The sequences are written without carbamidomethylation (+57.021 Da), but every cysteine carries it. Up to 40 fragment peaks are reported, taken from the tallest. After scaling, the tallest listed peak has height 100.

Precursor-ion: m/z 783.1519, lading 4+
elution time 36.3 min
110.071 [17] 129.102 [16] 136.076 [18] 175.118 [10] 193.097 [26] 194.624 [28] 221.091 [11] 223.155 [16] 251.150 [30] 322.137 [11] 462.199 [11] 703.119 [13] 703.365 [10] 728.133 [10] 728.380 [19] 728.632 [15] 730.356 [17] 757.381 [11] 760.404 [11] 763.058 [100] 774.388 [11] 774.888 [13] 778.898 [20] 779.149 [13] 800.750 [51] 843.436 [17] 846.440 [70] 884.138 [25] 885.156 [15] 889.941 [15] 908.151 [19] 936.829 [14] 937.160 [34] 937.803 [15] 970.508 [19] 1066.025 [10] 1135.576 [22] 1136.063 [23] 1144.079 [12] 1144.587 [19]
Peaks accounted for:
175.12  y1
194.62  y3++
757.38  y13++
889.94  y16++
1144.08  y21++
763.06  y21+++
800.75  y22+++
846.44  y23+++
884.14  y24+++
936.83  y26+++
970.51  y27+++
728.13  y27++++
221.09  b2
322.14  b3
730.36  b7
843.44  b8
760.40  b15++
1135.58  y21-NH3++
462.20  b5-H2O
193.10  a2
778.90  precursor-NH3++++
223.16  int LH-CO
251.15  int LH
110.07  Imm-H
136.08  Imm-Y
728.38  y27++++ iso1
728.63  y27++++ iso2
779.15  precursor-NH3++++ iso1
937.16  y26+++ iso1
1144.59  y21++ iso1
Top candidate: GYTSALHLPSAPRPAPPCPALCLQADRGR
Estimated confidence: 90%
Modifications: only the fixed ones
Calculated mass: 3128.5760 Da
Mass error: +0.8 ppm
Intensity explained: 83%
Bond coverage: 11 of 28
Residues the ladder does not order: G1-Y2, S4-A5, P9-R13, P14-A15, P17-D26, R27-G28

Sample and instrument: The sample: run type: standard. Precursors were fragmented using HCD. Source: synthetic peptides.